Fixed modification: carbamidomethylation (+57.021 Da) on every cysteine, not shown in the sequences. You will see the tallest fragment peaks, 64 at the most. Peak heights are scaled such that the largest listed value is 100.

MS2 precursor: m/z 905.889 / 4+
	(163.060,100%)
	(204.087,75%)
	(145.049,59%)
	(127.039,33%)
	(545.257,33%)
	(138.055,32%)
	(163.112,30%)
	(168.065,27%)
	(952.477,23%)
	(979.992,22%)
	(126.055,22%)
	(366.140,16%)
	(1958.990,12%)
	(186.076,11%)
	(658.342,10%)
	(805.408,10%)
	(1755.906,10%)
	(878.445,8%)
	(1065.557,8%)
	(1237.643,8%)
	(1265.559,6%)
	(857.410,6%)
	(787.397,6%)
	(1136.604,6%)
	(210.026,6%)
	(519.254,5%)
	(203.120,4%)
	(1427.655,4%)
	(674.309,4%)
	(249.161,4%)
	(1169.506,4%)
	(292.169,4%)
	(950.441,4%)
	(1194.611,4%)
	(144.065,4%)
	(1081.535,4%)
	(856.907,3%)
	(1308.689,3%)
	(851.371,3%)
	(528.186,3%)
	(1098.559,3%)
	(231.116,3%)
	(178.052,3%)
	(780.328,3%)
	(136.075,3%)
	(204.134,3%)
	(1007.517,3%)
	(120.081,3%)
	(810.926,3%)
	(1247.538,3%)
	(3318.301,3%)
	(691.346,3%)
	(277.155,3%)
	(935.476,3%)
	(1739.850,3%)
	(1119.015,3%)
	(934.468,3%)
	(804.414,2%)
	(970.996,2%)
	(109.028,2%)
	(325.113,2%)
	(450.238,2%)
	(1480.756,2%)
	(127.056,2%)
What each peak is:
m/z 204.134: y2
m/z 545.257: y5
m/z 658.342: y6
m/z 805.408: y7
m/z 952.477: y8
m/z 1065.557: y9
m/z 1136.604: y10
m/z 1237.643: y11
m/z 277.155: b2
m/z 519.254: b5
m/z 691.346: b7
m/z 804.414: b8
m/z 1098.559: b10
m/z 1308.689: b12
m/z 674.309: b7-NH3
m/z 787.397: b8-NH3
m/z 934.468: b9-NH3
m/z 1081.535: b10-NH3
m/z 1194.611: b11-NH3
m/z 249.161: a2
m/z 138.055: HexNAc fragment oxonium
m/z 144.065: HexNAc fragment oxonium
m/z 168.065: HexNAc-2H2O oxonium
m/z 186.076: HexNAc-H2O oxonium
m/z 204.087: HexNAc oxonium
m/z 366.140: HexHexNAc oxonium
m/z 528.186: Hex2HexNAc oxonium
m/z 878.445: Y0^2
m/z 979.992: Y1^2
m/z 1755.906: Y0
m/z 1958.990: Y1
m/z 120.081: imm F
m/z 136.075: imm Y
m/z 935.476: b9-NH3 isotope
Likeliest peptide: YLGN[+1864.6342]ATAIFFLPDEGK (confidence 90%)
Modifications: an N-glycan of composition HexNAc2Hex9 on N4 | Formula: C153H238N20O79 | Measured neutral mass: 3619.527 Da | Order not shown by the fragments: Y1-L2, G3-A5, D13-E14, G15-K16

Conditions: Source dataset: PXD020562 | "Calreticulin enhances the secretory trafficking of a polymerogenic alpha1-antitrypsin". The sample is from Homo sapiens. The sample: strain: Huh7.5; material: hepatoma cells; treatment: transfected with eYFP-ATZ; extract: GFP-Trap pull-down of eYFP-ATZ. Peptides were generated by digestion with trypsin. Fragmentation by HCD.